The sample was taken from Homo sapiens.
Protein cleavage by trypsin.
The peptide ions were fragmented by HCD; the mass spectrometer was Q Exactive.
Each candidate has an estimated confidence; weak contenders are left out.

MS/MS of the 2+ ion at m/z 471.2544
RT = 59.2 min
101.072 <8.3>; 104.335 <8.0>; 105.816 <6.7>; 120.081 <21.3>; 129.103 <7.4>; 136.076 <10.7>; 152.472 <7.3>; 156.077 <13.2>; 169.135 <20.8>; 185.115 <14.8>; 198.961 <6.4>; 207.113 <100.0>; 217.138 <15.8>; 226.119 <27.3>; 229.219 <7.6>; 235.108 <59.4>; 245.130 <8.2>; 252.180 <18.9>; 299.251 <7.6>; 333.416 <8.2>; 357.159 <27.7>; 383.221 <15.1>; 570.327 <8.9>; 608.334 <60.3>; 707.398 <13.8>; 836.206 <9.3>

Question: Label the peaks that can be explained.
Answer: 101.072 = immonium Q | 120.081 = immonium F | 207.113 = a2 | 226.119 = int. PQ | 235.108 = b2 | 252.180 = y2 | 357.159 = int. PQM | 383.221 = y3 | 608.334 = y5 | 707.398 = y6

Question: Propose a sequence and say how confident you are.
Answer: SFVPQMPK[Label:13C(6)15N(2)]
How sure: 98%

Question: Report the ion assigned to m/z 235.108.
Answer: The peak at m/z 235.108 is assigned to b2, which represents the first 2 residues (SF), charge 1+.

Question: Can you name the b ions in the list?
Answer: b2.

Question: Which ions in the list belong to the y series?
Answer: y2, y3, y5 and y6.